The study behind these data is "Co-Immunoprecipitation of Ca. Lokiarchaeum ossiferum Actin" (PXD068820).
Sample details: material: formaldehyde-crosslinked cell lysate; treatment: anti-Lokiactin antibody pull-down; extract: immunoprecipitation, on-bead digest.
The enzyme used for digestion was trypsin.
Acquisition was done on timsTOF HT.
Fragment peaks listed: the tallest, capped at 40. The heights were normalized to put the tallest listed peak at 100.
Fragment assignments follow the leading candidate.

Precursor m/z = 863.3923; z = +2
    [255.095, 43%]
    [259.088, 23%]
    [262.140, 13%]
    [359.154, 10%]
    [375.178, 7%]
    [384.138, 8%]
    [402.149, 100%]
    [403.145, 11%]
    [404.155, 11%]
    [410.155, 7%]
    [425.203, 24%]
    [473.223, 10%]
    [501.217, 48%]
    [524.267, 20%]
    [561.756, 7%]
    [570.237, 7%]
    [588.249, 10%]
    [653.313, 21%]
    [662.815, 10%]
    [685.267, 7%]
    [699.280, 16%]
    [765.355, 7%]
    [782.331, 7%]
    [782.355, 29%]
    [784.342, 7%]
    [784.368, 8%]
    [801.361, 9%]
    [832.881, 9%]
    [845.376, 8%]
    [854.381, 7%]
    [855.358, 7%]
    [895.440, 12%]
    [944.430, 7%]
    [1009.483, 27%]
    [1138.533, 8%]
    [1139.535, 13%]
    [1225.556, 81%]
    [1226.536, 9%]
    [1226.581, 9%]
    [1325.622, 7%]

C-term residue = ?
Lysine (K).

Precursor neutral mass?
From (m/z − 1.00728) × 2 we get 1724.770 Da.

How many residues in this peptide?
A total of 14 residues.

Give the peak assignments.
262.140 y2 | 425.203 y3 | 524.267 y4 | 653.313 y5 | 782.355 y6 | 895.440 y7 | 1009.483 y8 | 1138.533 y9 | 1225.556 y10 | 662.815 y11++ | 402.149 b3 | 501.217 b4 | 588.249 b5 | 255.095 b2-H2O | 384.138 b3-H2O | 570.237 b5-H2O | 699.280 b6-H2O | 473.223 a4 | 854.381 precursor-H2O++

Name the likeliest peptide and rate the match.
[Acetyl]-TEEVSENIEEVYDK
Estimated probability: 0.99

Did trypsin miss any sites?
None.

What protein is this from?
Glucose import ATP-binding protein GlcV (NEF87_000727, A0ABY6HNI6), residues 2 to 15.